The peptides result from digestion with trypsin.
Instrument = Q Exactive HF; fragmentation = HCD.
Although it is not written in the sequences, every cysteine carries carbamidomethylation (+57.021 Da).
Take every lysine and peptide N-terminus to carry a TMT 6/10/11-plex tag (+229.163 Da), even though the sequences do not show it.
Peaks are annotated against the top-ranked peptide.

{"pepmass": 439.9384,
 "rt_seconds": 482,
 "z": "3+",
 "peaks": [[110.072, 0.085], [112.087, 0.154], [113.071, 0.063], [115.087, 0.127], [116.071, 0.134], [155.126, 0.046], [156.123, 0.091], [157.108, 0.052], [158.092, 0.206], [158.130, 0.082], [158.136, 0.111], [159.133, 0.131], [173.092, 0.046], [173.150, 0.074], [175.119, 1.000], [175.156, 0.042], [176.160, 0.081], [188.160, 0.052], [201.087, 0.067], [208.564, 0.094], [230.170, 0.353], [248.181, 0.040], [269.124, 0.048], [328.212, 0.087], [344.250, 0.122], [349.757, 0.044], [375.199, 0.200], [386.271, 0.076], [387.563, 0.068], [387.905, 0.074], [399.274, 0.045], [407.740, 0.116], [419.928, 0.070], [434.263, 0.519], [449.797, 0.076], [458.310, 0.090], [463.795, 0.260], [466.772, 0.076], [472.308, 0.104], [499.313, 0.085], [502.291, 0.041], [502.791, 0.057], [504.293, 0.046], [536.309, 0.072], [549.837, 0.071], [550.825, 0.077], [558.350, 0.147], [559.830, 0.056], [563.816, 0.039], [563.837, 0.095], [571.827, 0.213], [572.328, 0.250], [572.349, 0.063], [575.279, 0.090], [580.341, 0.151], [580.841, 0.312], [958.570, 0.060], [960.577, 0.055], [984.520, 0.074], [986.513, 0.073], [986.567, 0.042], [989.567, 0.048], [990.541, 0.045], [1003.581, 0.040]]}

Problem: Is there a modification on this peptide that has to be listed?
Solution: No, none to report.

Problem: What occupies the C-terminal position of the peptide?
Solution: It is arginine (R).

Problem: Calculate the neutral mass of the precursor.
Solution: A neutral mass of 1316.793 Da follows from (m/z − 1.00728) × 3.

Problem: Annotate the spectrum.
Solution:
* 175.119 = y1 +R
* 375.199 = y3 +AE
* 575.279 = y5 +AE
* 466.772 = y6^2 +K
* 386.271 = b1 +R
* 472.308 = b4^2 +KAE
* 572.349 = b6^2 +AE
* 157.108 = y1-H2O
* 158.092 = y1-NH3
* 399.274 = b3-NH3^2
* 463.795 = b4-NH3^2
* 499.313 = b5-NH3^2
* 563.837 = b6-NH3^2
* 434.263 = p-NH3^3
* 112.087 = immonium R-NH3
* 230.170 = cleaved tag

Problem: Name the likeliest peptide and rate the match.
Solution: RKAEAER (confidence 90%)

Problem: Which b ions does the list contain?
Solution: b1, b4 and b6.

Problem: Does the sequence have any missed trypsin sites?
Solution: Yes; the enzyme missed 2, after R1 and K2.

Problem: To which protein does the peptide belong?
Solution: OTU domain-containing protein 3 (OTUD3, Q5T2D3), residues 16 to 22; number of other genes with the same peptide: 1.